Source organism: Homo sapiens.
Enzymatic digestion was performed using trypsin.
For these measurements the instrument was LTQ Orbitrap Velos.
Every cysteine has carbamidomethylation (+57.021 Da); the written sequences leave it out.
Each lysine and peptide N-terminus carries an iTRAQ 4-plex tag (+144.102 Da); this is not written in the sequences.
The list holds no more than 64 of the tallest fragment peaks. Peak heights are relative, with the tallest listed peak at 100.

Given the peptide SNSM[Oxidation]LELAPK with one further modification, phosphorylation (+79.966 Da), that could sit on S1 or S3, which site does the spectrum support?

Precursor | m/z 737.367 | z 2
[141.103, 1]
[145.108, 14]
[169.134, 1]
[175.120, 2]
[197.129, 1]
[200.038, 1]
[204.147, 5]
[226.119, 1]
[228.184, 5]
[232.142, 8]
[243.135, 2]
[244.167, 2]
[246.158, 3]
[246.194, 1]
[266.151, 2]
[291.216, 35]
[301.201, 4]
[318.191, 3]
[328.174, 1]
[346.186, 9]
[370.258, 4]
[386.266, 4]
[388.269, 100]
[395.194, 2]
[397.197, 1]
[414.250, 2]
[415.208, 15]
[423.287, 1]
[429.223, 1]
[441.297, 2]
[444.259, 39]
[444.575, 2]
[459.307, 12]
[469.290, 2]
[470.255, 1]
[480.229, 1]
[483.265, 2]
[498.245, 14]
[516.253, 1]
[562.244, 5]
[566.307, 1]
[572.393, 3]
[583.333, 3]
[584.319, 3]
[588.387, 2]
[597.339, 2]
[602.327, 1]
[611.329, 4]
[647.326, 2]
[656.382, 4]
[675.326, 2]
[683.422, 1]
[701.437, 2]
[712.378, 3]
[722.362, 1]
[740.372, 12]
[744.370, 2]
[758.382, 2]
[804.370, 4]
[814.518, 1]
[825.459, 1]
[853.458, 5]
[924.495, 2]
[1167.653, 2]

SNS[Phospho]M[Oxidation]LELAPK, modified at S3. For b1 at 232.142 and b2 at 346.186, S3 gives a match and placement on S1 gives none.

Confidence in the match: 99%
Assignments: 291.216 = y1, 388.269 = y2, 459.307 = y3, 572.393 = y4, 701.437 = y5, 814.518 = y6, 232.142 = b1, 346.186 = b2, 370.258 = y2-H2O, 441.297 = y3-H2O, 683.422 = y5-H2O, 328.174 = b2-H2O, 415.208 = b3-H3PO4, 562.244 = b4-H3PO4, 675.326 = b5-H3PO4, 804.370 = b6-H3PO4, 204.147 = a1, 318.191 = a2, 243.135 = internal LE, 145.108 = cleaved tag